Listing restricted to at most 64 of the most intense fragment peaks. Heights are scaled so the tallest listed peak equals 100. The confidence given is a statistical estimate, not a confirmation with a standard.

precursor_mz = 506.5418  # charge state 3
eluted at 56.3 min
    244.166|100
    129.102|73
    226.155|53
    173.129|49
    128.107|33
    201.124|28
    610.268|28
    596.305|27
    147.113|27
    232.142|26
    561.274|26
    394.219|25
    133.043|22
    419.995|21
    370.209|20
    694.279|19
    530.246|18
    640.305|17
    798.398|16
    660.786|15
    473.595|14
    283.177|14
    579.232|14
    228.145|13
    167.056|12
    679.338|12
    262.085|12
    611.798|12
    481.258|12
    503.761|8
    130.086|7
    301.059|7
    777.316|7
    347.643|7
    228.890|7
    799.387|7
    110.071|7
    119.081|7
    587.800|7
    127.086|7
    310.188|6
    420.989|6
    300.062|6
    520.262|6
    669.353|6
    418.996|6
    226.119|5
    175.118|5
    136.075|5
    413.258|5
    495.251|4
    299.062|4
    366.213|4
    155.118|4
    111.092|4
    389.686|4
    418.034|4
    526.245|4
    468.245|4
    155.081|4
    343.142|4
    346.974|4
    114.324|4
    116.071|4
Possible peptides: {"VTC[Carbamidomethyl]GPKT[Phospho]PEGS[Phospho]PK": "near certain"}
Modified residues: carbamidomethylation on C3, phosphorylation on T7 and phosphorylation on S11
Chemical formula: C57H98N16O26P2S
Precursor error: +0.1 ppm
Cleavages seen: 5 of 12
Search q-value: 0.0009
Neutral mass: 1516.604 Da
Assignments:
* 129.102 = y1-H2O
* 130.086 = y1-NH3
* 133.043 = C(cam) immonium
* 147.113 = y1
* 173.129 = a2
* 201.124 = b2
* 226.155 = y2-H2O
* 244.166 = y2
* 283.177 = internal GPK
* 343.142 = b3-H2O
* 347.643 = y6^2+
* 370.209 = y4-H3PO4
* 530.246 = y10-H3PO4^2+
* 579.232 = y10^2+
* 596.305 = y6-H3PO4
* 610.268 = y11-H3PO4^2+
* 660.786 = y12-H3PO4^2+
* 694.279 = y6
* 777.316 = y7-H3PO4

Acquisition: The sample originates from Caenorhabditis elegans. Recorded for this sample: material: whole animals, neuronal proteins labelled by TurboID; genotype: pan-neuronal pkc-1(A160E) gain of function; pan-neuronal TurboID; time: young adult; extract: streptavidin-enriched proteins, phosphopeptides. Proteolysis was carried out with trypsin. Tandem mass spectra were obtained on Q Exactive HF by means of HCD fragmentation.